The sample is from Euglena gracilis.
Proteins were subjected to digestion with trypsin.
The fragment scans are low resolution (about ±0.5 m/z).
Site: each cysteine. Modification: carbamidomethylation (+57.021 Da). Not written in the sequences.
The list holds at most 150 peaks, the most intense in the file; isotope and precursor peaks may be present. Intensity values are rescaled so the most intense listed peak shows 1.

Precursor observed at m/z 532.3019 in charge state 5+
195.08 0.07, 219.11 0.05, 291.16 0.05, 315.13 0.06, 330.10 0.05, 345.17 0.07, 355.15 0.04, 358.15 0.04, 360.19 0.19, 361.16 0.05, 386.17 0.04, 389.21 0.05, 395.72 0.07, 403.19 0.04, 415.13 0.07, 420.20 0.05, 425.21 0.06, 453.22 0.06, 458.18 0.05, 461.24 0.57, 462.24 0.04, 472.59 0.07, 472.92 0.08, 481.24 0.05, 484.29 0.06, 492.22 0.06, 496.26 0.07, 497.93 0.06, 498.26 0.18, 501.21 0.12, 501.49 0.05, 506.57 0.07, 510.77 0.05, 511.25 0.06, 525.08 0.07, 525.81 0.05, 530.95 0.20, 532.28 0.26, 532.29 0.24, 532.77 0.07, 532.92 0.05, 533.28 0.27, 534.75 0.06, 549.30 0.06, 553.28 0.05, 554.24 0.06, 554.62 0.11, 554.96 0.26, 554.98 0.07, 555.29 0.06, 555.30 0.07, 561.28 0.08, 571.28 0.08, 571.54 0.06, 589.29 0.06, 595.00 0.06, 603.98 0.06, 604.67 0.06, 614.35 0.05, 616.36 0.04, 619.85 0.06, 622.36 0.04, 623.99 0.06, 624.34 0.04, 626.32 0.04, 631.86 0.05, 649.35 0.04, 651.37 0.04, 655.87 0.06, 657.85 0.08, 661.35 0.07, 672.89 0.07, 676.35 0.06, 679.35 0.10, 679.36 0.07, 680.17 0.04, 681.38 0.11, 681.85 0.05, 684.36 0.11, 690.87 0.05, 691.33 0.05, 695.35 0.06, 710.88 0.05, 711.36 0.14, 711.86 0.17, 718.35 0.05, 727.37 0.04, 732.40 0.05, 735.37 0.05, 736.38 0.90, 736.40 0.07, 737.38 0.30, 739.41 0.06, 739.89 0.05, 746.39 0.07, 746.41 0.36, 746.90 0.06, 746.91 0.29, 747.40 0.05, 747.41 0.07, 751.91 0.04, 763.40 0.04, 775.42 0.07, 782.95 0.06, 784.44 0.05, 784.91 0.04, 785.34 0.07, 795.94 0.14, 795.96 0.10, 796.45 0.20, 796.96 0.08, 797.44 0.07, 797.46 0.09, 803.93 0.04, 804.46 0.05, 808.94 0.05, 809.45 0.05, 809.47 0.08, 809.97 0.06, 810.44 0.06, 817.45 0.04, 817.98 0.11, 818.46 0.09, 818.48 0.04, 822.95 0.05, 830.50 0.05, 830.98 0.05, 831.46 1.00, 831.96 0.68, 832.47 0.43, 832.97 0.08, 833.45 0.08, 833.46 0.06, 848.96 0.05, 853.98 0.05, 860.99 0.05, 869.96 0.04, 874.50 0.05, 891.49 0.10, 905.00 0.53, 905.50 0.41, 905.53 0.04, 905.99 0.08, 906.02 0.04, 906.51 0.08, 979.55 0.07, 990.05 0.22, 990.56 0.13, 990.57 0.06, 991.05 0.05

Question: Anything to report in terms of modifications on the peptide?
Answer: No reportable modification.

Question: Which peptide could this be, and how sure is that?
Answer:
1. LKEAEIKHARLAMVAFLGFATAAAK [0.99]

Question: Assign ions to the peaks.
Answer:
* 360.19 = y4
* 461.24 = y5
* 679.35 = y7
* 736.38 = y8
* 571.28 = b5
* 684.36 = b6
* 681.38 = b12²⁺
* 746.41 = b13²⁺
* 498.26 = b13³⁺
* 796.45 = b14²⁺
* 831.46 = b15²⁺
* 554.96 = b15³⁺
* 905.00 = b16²⁺
* 990.05 = b18²⁺
* 361.16 = y4 isotope
* 462.24 = y5 isotope